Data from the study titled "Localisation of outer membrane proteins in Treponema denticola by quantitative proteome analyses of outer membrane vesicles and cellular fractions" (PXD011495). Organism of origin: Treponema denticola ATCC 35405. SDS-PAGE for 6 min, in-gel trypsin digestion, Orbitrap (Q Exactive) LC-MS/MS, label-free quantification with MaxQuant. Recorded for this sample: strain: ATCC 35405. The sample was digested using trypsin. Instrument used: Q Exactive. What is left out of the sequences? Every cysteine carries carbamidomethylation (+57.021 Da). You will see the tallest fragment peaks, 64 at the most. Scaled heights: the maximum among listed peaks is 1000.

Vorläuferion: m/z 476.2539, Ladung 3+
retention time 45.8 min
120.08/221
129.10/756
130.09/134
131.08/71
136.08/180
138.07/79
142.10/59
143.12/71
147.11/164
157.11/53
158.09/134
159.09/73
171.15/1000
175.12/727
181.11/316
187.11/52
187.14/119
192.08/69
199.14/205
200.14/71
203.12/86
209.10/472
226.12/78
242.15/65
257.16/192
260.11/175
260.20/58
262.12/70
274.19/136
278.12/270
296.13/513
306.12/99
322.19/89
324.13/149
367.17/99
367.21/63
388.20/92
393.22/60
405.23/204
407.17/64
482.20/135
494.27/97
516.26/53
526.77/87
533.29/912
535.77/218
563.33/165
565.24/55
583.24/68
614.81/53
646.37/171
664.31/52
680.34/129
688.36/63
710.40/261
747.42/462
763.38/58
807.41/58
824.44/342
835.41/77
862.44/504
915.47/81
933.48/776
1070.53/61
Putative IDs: {"VVSAHADTLGAMVR": "99%"}
Modified residues: none | Molecular formula: C60H103N19O19S | Calculated monoisotopic mass: 1425.7398 Da | Backbone bonds with an ion: 10 of 13 | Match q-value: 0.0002 | Precursor neutral mass: 1425.740 Da
Fragment annotation:
m/z 157.11: y1-H2O
m/z 158.09: y1-NH3
m/z 171.15: a2
m/z 175.12: y1
m/z 181.11: int(AH-CO)
m/z 187.11: int(VS)
m/z 199.14: b2
m/z 203.12: y3²⁺
m/z 209.10: int(AH)
m/z 242.15: int(LGA)
m/z 257.16: y2-NH3
m/z 260.11: int(GAM)
m/z 274.19: y2
m/z 278.12: int(SAH-H2O)
m/z 296.13: int(SAH)
m/z 324.13: int(HAD)
m/z 367.17: int(SAHA)
m/z 388.20: y3-NH3
m/z 405.23: y3
m/z 494.27: b5
m/z 516.26: y5-NH3
m/z 526.77: y10-H2O²⁺
m/z 533.29: y5
m/z 535.77: y10²⁺
m/z 614.81: y12²⁺
m/z 646.37: y6
m/z 680.34: b7
m/z 747.42: y7
m/z 763.38: b8-H2O
m/z 862.44: y8
m/z 915.47: y9-H2O
m/z 933.48: y9
m/z 1070.53: y10